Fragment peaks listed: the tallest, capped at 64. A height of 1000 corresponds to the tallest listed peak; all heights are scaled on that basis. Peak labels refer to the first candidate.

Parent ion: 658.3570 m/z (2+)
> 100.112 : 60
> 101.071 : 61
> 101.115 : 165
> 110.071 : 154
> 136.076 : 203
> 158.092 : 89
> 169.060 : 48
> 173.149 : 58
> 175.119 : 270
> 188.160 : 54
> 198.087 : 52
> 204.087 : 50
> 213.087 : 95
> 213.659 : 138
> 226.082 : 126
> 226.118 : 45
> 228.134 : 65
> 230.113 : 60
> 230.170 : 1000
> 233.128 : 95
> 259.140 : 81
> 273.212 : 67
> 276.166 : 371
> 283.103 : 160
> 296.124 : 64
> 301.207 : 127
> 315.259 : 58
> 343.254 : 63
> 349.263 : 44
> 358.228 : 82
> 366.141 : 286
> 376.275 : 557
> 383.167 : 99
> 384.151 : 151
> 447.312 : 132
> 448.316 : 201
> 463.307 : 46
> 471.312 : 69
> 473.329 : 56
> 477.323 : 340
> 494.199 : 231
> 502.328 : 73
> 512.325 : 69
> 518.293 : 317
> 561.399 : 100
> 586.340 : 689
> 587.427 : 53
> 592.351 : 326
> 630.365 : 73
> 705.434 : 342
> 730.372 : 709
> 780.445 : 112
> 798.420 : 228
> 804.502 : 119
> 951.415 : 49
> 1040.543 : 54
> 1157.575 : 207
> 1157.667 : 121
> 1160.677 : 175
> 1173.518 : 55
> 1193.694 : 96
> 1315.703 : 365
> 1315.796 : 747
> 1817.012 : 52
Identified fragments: y1-NH3 158.092; y1 175.119; whole tag 230.170; y2-NH3 259.140; a1 273.212; y2 276.166; b1 301.207; b2 358.228; b3 471.312; y4 518.293; b4 586.340; y6 730.372; b6 798.420; b8 1040.543; parent 1315.703
Call: [TMT6plex]-AGLDPDLETR
Probability: 0.99
Monoisotopic mass: 1314.6982 Da
Error: +0.9 ppm
Bond coverage: 7 of 9
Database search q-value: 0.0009
Protein match: Alanine--tRNA ligase, mitochondrial (AARS2, Q5JTZ9)
Residues: 178-187
Organism: Homo sapiens
Measured neutral mass: 1314.699 Da
Order not fixed by the main ion series: P5-D6, L7-E8

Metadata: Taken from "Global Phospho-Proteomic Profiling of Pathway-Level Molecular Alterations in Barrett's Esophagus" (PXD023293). Sample source (organism): Homo sapiens. Conditions of this sample: material: esophageal biopsy; multiplexed: Barrett's esophagus, paired adjacent normal and non-Barrett's control biopsies. Proteolytic enzyme: trypsin. Spectra from Q Exactive HF-X. The peak lists were processed by MaxQuant, which moves fragments of known charge to their 1+ m/z.